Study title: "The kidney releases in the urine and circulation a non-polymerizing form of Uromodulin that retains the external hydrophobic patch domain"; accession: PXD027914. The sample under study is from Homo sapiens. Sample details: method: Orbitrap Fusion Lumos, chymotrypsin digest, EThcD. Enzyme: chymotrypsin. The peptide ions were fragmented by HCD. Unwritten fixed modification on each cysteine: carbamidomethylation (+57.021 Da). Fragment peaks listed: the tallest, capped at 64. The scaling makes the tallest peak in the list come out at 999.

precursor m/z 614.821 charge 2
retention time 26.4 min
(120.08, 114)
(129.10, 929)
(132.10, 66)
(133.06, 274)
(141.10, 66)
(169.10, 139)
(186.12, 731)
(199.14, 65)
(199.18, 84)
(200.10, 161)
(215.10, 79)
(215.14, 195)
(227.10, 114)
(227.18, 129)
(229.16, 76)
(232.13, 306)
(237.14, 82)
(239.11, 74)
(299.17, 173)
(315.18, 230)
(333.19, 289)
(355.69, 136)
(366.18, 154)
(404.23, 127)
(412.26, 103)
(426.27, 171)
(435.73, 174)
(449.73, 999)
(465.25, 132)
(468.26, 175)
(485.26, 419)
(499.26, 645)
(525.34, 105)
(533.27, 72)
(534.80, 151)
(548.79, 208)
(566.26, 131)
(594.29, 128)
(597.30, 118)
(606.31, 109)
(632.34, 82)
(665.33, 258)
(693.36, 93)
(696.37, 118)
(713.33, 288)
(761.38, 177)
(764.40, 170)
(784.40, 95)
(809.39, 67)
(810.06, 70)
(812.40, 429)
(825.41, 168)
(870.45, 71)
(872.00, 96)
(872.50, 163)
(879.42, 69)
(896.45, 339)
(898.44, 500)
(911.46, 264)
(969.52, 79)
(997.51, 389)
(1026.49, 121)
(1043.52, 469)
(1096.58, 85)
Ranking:
- GKFAEVEHVVN	high
Modified residues: none | Molecular formula: C55H85N15O17 | Calculated mass: 1227.6248 Da | Intensity explained: 58% | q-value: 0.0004 | From protein: L-xylulose reductase (DCXR, Q7Z4W1) | Location: 207-217 | Peptide ends: one end was not made by the enzyme
Interpreted peaks: 120.08 [imm F]; 133.06 [y1]; 169.10 [b2-NH3]; 186.12 [b2]; 199.14 [internal VV]; 215.10 [y2-NH3]; 232.13 [y2]; 237.14 [internal HV]; 315.18 [b3-H2O]; 333.19 [b3]; 366.18 [internal VEH]; 404.23 [b4]; 449.73 [b8^2]; 465.25 [internal VEHV]; 468.26 [y4]; 499.26 [b9^2]; 533.27 [b5]; 548.79 [b10^2]; 597.30 [y5]; 606.31 [precursor-NH3^2]; 632.34 [b6]; 696.37 [y6]; 761.38 [b7]; 825.41 [y7]; 870.45 [a8]; 879.42 [y8-NH3]; 896.45 [y8]; 898.44 [b8]; 969.52 [a9]; 997.51 [b9]; 1026.49 [y9-NH3]; 1043.52 [y9]; 1096.58 [b10]